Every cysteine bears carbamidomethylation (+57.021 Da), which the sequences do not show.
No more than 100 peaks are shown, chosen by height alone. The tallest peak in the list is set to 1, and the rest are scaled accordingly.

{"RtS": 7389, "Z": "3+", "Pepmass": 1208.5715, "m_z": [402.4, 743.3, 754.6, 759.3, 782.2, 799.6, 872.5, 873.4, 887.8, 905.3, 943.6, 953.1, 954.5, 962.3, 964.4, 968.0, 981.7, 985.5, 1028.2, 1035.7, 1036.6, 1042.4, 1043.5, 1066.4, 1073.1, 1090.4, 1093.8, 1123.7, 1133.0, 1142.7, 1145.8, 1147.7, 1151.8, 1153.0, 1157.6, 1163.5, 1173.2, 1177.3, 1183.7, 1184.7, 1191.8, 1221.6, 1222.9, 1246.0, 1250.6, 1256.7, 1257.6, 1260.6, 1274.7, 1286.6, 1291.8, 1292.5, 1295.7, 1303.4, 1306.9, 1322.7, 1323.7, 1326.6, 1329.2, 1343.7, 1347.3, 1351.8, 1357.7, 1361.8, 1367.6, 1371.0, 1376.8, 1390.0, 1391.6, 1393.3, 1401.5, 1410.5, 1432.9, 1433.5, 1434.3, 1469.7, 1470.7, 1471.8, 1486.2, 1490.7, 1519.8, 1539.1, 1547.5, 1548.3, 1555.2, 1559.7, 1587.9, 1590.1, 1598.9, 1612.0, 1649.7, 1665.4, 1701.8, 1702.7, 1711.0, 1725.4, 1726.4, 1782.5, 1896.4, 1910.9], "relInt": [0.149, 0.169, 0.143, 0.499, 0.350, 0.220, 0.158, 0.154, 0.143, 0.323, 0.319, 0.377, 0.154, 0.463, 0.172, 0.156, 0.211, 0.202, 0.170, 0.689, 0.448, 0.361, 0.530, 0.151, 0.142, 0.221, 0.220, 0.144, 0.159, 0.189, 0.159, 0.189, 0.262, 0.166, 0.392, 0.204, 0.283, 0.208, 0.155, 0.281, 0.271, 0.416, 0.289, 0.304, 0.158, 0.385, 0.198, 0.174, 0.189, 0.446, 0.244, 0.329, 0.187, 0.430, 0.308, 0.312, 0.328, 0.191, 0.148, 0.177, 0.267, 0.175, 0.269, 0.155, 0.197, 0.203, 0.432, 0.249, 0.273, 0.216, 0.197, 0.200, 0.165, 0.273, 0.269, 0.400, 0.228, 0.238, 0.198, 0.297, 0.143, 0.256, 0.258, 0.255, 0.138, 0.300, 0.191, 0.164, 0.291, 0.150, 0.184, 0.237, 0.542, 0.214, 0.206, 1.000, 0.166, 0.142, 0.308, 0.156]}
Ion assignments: none
Likeliest peptide: not identified
Measured neutral mass: 3622.693 Da

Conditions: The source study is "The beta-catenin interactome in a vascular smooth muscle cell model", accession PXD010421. The sample originates from Rattus norvegicus. Recorded for this sample: strain: A10 (ATCC CRL-1476); material: aortic vascular smooth muscle cells; medium: high glucose DMEM with 10% fetal bovine serum; treatment: rabbit serum control pull-down; extract: immunoprecipitate eluate. enzyme=trypsin. The instrument was LTQ Orbitrap Elite, and the fragmentation method was CID. Fragment m/z values are accurate only to about 0.5.